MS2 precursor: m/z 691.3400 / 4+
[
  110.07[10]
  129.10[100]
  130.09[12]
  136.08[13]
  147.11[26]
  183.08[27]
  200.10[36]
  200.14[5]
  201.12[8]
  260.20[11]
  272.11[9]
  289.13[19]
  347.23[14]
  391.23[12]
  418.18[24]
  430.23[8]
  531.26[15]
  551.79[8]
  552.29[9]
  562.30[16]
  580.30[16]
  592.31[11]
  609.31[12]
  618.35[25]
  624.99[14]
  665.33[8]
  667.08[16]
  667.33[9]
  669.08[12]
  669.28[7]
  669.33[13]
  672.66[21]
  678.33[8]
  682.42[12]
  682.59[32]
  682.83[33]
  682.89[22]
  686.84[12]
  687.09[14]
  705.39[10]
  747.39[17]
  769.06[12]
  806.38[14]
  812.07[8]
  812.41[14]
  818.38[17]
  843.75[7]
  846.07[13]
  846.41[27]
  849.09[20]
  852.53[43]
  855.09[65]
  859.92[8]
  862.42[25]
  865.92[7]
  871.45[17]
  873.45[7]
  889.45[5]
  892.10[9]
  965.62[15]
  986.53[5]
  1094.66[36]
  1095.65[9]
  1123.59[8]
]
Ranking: {"AQEEAKEAEMSRKELGLDEGVDSLK": "90%"}
Modifications: none
Error: -4.7 ppm
Cleavages seen: 10 of 24
Protein match: DnaJ homolog subfamily C member 9 (DNAJC9, Q8WXX5)
Neutral mass: 2761.331 Da
Order taken from the database: A1-Q2, A5-L15, G16-L17, G20-D22
Marked peaks: 147.11 y1, 260.20 y2, 347.23 y3, 618.35 y6, 747.39 y7, 862.42 y8, 769.06 y21+++, 812.07 y22+++, 609.31 y22++++, 855.09 y23+++, 200.10 b2, 865.92 b15++, 672.66 b18+++, 129.10 y1-H2O, 130.09 y1-NH3, 183.08 b2-NH3, 686.84 precursor-H2O++++, 687.09 precursor-NH3++++, 812.41 y22+++ iso1

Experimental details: Biological source: Homo sapiens. Sample conditions: strain: K562; material: cytoplasmic fraction; extract: total protein; method: nanoLC-MS/MS Q Exactive Plus, data-dependent; fraction: unfractionated. The protease used was trypsin. Acquired with HCD fragmentation.